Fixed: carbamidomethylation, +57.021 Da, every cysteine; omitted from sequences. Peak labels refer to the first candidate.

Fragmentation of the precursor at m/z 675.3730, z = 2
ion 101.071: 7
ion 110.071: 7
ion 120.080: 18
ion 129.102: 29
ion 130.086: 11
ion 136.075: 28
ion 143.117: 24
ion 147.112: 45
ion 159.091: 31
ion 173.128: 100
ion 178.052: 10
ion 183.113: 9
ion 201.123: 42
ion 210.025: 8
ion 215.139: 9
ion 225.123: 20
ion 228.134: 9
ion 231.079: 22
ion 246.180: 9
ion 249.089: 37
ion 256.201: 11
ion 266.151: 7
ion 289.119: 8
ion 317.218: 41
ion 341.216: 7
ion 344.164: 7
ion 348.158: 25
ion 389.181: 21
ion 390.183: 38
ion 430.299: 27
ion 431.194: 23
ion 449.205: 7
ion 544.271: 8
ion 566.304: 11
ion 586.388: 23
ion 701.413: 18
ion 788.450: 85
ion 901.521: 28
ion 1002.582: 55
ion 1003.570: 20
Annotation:
147.112: y1+ +K
246.180: y2+ +V
317.218: y3+ +A
430.299: y4+ +I
586.388: y6+ +GV
701.413: y7+ +D
788.450: y8+ +S
901.521: y9+ +L
1002.582: y10+ +T
201.123: b2+ +SI
348.158: b3+ +M(+15.99)
449.205: b4+ +T
129.102: y1-H2O+
130.086: y1-NH3+
566.304: y11-H2O++
183.113: b2-H2O+
431.194: b4-H2O+
544.271: b5-H2O+
173.128: a2+
215.139: int TL
231.079: int M(+15.99)T-H2O
249.089: int M(+15.99)T
341.216: int GVIA
Match: SIM(+15.99)TLSDGVIAVK
Probability correct: 0.99
Modifications: oxidation on M3; Monoisotopic mass: 1348.7272 Da; Error: +3.1 ppm; Explained intensity: 71%; Bond coverage: 10 of 12; Order taken from the database: S1-I2, G8-V9

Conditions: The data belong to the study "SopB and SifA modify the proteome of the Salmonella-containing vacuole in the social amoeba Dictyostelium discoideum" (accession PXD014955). The study covers Dictyostelium discoideum and Salmonella enterica subsp. enterica serovar Typhimurium str. 14028S. Recorded for this sample: fraction: gel slice 1. The proteins were cleaved with trypsin. Instrument = Q Exactive; fragmentation = HCD.